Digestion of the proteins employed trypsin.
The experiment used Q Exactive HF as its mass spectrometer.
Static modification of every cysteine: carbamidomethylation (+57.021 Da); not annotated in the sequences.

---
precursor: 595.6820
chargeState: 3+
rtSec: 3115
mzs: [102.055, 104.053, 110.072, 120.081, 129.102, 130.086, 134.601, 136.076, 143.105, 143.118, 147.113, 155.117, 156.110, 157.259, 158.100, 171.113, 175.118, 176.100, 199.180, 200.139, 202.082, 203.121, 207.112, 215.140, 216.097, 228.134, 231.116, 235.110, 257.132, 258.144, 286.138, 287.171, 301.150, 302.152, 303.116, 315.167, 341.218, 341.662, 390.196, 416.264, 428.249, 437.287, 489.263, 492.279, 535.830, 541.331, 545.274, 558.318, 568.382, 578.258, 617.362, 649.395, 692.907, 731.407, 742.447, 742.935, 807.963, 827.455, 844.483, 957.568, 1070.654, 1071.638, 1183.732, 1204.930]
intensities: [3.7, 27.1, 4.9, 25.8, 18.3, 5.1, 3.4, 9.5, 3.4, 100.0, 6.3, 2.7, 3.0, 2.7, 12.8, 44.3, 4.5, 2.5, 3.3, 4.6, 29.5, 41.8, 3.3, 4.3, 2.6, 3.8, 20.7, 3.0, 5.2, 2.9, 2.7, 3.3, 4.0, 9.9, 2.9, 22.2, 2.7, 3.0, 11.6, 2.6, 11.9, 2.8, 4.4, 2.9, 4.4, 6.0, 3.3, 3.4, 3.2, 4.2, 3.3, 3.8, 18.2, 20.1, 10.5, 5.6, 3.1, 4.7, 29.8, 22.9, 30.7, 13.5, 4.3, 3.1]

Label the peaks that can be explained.
147.113 y1+ +K, 390.196 y3+ +NE, 489.263 y4+ +V, 617.362 y5+ +K, 731.407 y6+ +N, 844.483 y7+ +I, 957.568 y8+ +L, 1070.654 y9+ +L, 535.830 y9++, 1183.732 y10+ +I, 649.395 y11++ +N, 692.907 y12++ +S, 742.447 y13++ +V, 807.963 y14++ +M, 171.113 b2+ +AV, 302.152 b3+ +M, 129.102 y1-H2O+, 130.086 y1-NH3+, 258.144 y2-H2O+, 827.455 y7-NH3+, 143.118 a2+, 200.139 int NI-CO, 202.082 int SN, 203.121 int VM-CO, 228.134 int NI, 231.116 int VM, 301.150 int VSN, 315.167 int SNI, 341.218 int NIL, 428.249 int SNIL, 102.055 immonium E, 104.053 immonium M

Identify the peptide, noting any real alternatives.
AVMVSNILLINKVNEK [99%]